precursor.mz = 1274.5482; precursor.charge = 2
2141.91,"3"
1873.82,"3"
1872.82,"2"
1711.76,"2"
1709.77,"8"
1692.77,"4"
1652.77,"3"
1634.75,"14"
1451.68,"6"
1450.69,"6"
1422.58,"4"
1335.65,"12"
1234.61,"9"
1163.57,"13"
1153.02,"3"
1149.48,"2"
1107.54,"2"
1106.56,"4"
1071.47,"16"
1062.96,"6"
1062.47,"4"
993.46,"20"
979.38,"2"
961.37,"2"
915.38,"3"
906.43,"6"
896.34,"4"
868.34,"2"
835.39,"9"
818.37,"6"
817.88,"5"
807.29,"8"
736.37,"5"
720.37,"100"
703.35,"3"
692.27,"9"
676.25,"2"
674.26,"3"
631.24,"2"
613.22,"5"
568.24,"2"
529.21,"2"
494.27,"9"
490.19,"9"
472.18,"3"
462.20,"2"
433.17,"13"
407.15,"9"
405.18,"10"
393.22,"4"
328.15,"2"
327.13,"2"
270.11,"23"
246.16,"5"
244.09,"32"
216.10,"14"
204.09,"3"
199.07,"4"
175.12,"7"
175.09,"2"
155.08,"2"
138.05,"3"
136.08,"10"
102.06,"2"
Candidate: [+57.0215]-GEYPGDYGWDTAGLSADPETFSR
Estimated confidence: tentative, 40%
Also possible: none found
Precursor neutral mass: 2547.082 Da
Peaks accounted for: 102.06 (Imm-E) | 136.08 (Imm-Y) | 175.12 (y(1)+) | 216.10 (a(2)+) | 244.09 (b(2)+) | 270.11 (PGD internal) | 328.15 (PET internal) | 407.15 (b(3)+) | 433.17 (YPGD internal) | 490.19 (PGDYG internal) | 676.25 (b(6)+) | 736.37 (y(6)+) | 817.88 (y(15)-H2O++) | 818.37 (y(15)-NH3++) | 868.34 (a(8)+) | 896.34 (b(8)+) | 1062.47 (y(20)-H2O++) | 1062.96 (y(20)-NH3++) | 1071.47 (y(20)++) | 1153.02 (y(21)++) | 1634.75 (y(15)-H2O+) | 1652.77 (y(15)+) | 1692.77 (y(16)-NH3+) | 1709.77 (y(16)+) | 1872.82 (y(17)+) | 1873.82 (y(17)+ isotope) | 2141.91 (y(20)+)

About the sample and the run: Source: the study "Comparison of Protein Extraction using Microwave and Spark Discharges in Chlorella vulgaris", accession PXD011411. The sample analysed here came from Chlorella vulgaris. Sample conditions: material: whole cells; treatment: spark discharge; extract: pellet; time: directly processed. Peptides were produced with trypsin as the protease. Peptides were fragmented with HCD and the spectra were recorded on Q Exactive.